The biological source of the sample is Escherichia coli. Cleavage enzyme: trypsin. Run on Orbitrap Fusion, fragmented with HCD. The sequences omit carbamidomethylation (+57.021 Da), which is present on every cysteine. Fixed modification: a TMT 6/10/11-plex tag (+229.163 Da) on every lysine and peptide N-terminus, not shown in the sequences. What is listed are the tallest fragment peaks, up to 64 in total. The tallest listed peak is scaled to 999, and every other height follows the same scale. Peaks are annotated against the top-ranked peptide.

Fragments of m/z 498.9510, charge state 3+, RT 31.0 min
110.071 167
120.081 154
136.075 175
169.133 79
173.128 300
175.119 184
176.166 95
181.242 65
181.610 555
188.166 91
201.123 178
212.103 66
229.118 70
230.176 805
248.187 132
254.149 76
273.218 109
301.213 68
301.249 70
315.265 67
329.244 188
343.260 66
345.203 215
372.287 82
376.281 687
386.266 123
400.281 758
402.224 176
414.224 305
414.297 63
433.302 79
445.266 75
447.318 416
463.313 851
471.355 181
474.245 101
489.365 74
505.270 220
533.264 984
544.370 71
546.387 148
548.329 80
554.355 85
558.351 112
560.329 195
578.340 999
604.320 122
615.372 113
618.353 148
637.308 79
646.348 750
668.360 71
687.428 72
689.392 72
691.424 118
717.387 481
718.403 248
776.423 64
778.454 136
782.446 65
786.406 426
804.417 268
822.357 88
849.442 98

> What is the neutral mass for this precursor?
The m/z less the proton mass (1.00728), all multiplied by 3, is 1493.831 Da.

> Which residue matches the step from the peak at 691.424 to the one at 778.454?
The separation is 87.030, consistent with serine (S) at residue mass 87.032.

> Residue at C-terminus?
Lysine (K)

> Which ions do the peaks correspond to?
{"345.203": "b1", "376.281": "y1", "402.224": "b2", "463.313": "y2", "505.270": "a3", "533.264": "b3", "560.329": "y3-H2O", "578.340": "y3", "618.353": "a4", "646.348": "b4", "689.392": "a5", "691.424": "y4", "717.387": "b5", "776.423": "a6", "778.454": "y5", "786.406": "b6-H2O", "804.417": "b6"}

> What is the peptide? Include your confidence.
DGMLASLDSK - confident, 99%

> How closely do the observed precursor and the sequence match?
Theory gives m/z 498.9461; the error is then +9.8 ppm.